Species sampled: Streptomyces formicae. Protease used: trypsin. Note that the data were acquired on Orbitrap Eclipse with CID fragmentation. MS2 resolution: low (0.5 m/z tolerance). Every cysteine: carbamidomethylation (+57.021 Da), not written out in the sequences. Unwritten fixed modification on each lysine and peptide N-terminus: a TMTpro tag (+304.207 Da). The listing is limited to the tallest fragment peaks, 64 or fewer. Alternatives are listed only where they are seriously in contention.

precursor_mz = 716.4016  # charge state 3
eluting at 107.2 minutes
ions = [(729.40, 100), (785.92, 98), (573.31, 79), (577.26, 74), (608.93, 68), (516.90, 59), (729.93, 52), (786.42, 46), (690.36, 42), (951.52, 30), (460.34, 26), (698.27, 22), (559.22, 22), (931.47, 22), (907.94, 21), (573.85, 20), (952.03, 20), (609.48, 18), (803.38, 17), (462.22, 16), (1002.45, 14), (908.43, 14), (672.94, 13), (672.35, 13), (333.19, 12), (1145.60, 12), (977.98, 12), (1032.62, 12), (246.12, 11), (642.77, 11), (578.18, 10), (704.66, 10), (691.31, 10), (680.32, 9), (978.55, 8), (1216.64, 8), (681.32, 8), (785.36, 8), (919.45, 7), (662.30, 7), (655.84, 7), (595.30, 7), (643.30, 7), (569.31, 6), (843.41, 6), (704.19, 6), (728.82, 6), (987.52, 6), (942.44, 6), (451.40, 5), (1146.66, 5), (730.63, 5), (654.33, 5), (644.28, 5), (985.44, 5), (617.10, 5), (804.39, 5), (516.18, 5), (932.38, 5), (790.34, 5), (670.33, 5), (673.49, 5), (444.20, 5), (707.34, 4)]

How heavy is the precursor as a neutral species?
The value is 2146.183 Da, the product of (m/z − 1.00728) and 3.

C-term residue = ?
R (arginine).

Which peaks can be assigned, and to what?
y2 +AR: 246.12
y3 +S: 333.19
y4 +E: 462.22
y5 +D: 577.26
y6 +L: 690.36
y7 +L: 803.38
y8 +Q: 931.47
y9 +A: 1002.45
y13^2: 728.82
b5: 790.34
b6 +E: 919.45
b6^2: 460.34
b7 +L: 1032.62
b7^2: 516.90
b8 +I: 1145.60
b8^2: 573.31
b9 +A: 1216.64
b9^2: 608.93
b10^2 +Q: 672.94
b12^2 +LL: 785.92
b14^2 +DE: 907.94
b15^2 +S: 951.52
y4-H2O: 444.20
y5-H2O: 559.22
y6-H2O: 672.35
y7-H2O: 785.36
y9-NH3: 985.44
y12-H2O^2: 670.33
b16-H2O^2: 977.98
y5 isotope: 578.18
y7 isotope: 804.39
y8 isotope: 932.38
b8 isotope: 1146.66

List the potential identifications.
1. SAVEVELIAQLLDESAR | 99%